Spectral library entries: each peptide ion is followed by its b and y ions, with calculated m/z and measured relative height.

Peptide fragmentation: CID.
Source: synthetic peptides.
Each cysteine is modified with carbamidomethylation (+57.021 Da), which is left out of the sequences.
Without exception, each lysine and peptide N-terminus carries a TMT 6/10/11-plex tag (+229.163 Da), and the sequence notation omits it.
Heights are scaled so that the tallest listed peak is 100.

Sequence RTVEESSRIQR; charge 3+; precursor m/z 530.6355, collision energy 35
175.119 25 y1
244.163 2 b2^2
286.685 2 y4^2
303.178 12 y2
330.201 5 y5^2
358.219 14 b4^2
373.717 48 y6^2
386.271 7 b1
416.262 25 y3
422.740 7 b5^2
438.238 73 y7^2
466.256 14 b6^2
487.319 20 b2
502.760 12 y8^2
509.772 100 b7^2
552.294 4 y9^2
572.363 7 y4
586.387 5 b3
587.823 14 b8^2
602.818 16 y10^2
644.365 9 b9^2
659.395 4 y5
708.394 68 b10^2
715.430 29 b4
746.427 4 y6
844.473 16 b5

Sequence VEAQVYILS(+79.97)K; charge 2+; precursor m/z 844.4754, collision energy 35
329.239 17 b1
376.276 100 y1
458.281 46 b2
516.291 2 y6^2
529.318 28 b3
543.274 16 y2
580.320 3 y7^2
615.838 6 y8^2
656.358 67 y3
657.377 58 b4
680.360 8 y9^2
756.445 75 b5
769.442 14 y4
919.509 41 b6
932.506 17 y5
1031.574 18 y6
1032.593 74 b7
1145.677 32 b8
1159.633 3 y7
1230.670 13 y8
1312.675 10 b9
1359.712 7 y9

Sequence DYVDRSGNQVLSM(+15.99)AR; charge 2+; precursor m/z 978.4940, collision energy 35
617.820 22 y11^2
722.356 67 b4
806.399 100 y14^2
934.477 22 y8
1234.632 33 y11

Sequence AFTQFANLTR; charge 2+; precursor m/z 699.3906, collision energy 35
276.167 3 y2
301.207 24 b1
389.251 4 y3
448.276 26 b2
503.294 7 y4
549.323 15 b3
574.331 11 y5
677.382 100 b4
721.399 18 y6
824.450 32 b5
849.458 20 y7
895.488 30 b6
950.505 40 y8
1009.530 35 b7
1097.574 51 y9
1122.615 20 b8
1223.662 18 b9

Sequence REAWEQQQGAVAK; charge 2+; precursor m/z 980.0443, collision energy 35
376.276 31 y1
386.271 11 b1
447.313 35 y2
515.314 9 b2
546.381 17 y3
579.299 2 b7^2
586.351 5 b3
617.418 6 y4
643.328 4 b8^2
671.839 16 b9^2
674.440 29 y5
707.357 20 b10^2
722.891 1 y11^2
756.891 14 b11^2
772.430 14 b4
787.412 2 y12^2
792.410 13 b12^2
802.498 17 y6
901.473 100 b5
930.557 35 y7
1029.531 17 b6
1058.616 33 y8
1157.590 17 b7
1187.658 14 y9
1285.649 20 b8
1342.670 9 b9
1373.737 10 y10
1413.707 13 b10
1444.775 12 y11
1512.776 27 b11
1573.817 10 y12
1583.813 31 b12

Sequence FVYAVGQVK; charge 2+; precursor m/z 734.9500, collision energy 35
330.716 2 y4^2
376.276 100 y1
377.239 85 b1
380.250 1 y5^2
415.768 3 y6^2
475.344 6 y2
476.307 49 b2
546.834 63 y8^2
603.403 4 y3
639.370 39 b3
660.424 8 y4
710.407 5 b4
809.476 4 b5
830.530 60 y6
866.497 4 b6
993.593 82 y7
994.556 63 b7
1092.661 44 y8
1093.624 75 b8

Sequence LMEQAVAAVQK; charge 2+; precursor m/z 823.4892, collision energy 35
343.254 33 b1
376.276 39 y1
458.295 2 y7^2
474.295 22 b2
504.334 52 y2
522.324 1 y8^2
586.845 2 y9^2
603.403 88 y3
674.440 51 y4
731.396 41 b4
745.477 100 y5
802.433 96 b5
844.545 43 y6
901.501 70 b6
915.582 36 y7
972.539 51 b7
1043.641 72 y8
1142.644 46 b9
1172.684 24 y9
1270.703 18 b10
1303.724 30 y10

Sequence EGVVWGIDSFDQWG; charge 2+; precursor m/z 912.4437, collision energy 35
262.119 2 y2
359.213 10 b1
390.177 5 y3
416.234 5 b2
505.204 5 y4
515.303 32 b3
614.371 100 b4
652.273 5 y5
739.305 10 y6
800.450 66 b5
854.332 88 y7
857.472 12 b6
967.416 2 y8
970.556 90 b7
1024.437 29 y9
1085.583 22 b8
1172.615 12 b9
1210.516 61 y10
1309.585 15 y11
1319.683 15 b10
1408.653 2 y12
1434.710 10 b11
1465.675 2 y13
1562.769 39 b12

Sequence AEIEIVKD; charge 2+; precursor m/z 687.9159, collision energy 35
301.207 10 b1
430.250 34 b2
473.295 1 y6^2
491.303 20 y2
543.334 16 b3
590.371 20 y3
621.397 100 b7^2
672.377 34 b4
703.455 21 y4
785.461 25 b5
832.498 25 y5
884.529 21 b6
945.582 23 y6
1074.624 13 y7

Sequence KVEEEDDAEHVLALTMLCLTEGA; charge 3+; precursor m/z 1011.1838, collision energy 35
377.167 2 y4
408.273 1 b3^2
472.794 2 b4^2
490.251 2 y5
537.316 1 b5^2
587.428 1 b1
594.829 9 b6^2
650.281 7 y6
652.343 15 b7^2
686.497 2 b2
687.861 2 b8^2
752.383 15 b9^2
763.365 5 y7
764.897 2 y14^2
815.539 3 b3
820.912 46 b10^2
864.937 3 y16^2
870.446 56 b11^2
894.406 7 y8
922.450 7 y17^2
926.988 77 b12^2
944.582 9 b4
962.507 100 b13^2
979.964 16 y18^2
995.454 9 y9
1019.049 41 b14^2
1069.573 24 b15^2
1073.624 3 b5
1108.538 3 y10
1135.093 18 b16^2
1173.527 2 y21^2
1179.575 3 y11
1188.651 5 b6
1191.635 61 b17^2
1223.062 1 y22^2
1271.650 23 b18^2
1292.659 2 y12
1303.678 5 b7
1328.192 29 b19^2
1374.715 1 b8
1378.716 7 b20^2
1503.758 5 b9
1728.866 2 y16

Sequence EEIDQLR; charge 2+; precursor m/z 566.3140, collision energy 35
175.119 6 y1
288.203 2 y2
359.213 7 b1
416.262 73 y3
488.255 25 b2
531.289 8 y4
601.339 10 b3
644.373 12 y5
716.366 100 b4
773.415 8 y6
844.425 19 b5
957.509 12 b6

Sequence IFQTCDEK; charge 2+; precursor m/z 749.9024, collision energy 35
343.254 31 b1
376.276 52 y1
390.692 2 y4^2
490.323 25 b2
505.318 99 y2
578.779 2 y7^2
618.381 25 b3
620.345 18 y3
719.429 44 b4
780.376 14 y4
879.460 4 b5
881.424 32 y5
994.487 100 b6
1009.482 19 y6
1123.529 27 b7
1156.551 76 y7